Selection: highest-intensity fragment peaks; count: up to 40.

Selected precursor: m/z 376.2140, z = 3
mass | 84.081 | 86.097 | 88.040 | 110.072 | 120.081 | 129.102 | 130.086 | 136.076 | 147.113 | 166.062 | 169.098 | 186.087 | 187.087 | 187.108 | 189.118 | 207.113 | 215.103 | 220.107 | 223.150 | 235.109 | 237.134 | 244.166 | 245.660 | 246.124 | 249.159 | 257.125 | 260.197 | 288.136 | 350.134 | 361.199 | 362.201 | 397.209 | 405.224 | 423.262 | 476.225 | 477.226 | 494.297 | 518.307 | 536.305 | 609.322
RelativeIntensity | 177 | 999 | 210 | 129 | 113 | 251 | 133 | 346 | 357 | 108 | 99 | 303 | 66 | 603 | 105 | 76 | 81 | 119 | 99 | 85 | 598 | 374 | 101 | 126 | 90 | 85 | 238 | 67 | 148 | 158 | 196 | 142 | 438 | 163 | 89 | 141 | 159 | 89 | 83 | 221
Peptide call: VHPALDAYIK
Chance of being right: 0.99
Mods: none; Formula: C53H83N13O14; Calculated monoisotopic mass: 1125.6182 Da; Bonds covered: 7 of 9; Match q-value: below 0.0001; Organism: Bos taurus; Precursor neutral mass: 1125.620 Da; Order taken from the database: V1-H2, P3-A4
Fragment matches: immonium K-NH3 at 84.081 | immonium L/I at 86.097 | immonium D at 88.040 | immonium H at 110.072 | y1-H2O at 129.102 | y1-NH3 at 130.086 | immonium Y at 136.076 | y1 at 147.113 | internal-PA at 169.098 | internal-AY-CO at 207.113 | internal-AY at 235.109 | b2 at 237.134 | y2 at 260.197 | internal-DAY at 350.134 | internal-PALD at 397.209 | b4 at 405.224 | y3 at 423.262 | y4 at 494.297 | b5 at 518.307 | y5 at 609.322

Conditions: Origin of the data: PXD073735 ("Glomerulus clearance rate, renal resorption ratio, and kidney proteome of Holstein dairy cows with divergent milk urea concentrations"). Source species: Bos taurus. Sample conditions: strain: German Holstein; material: kidney cortex and medulla; medium: total mixed ration, 15% crude protein. Protein digestion was performed with trypsin. The measurements were made on Q Exactive HF.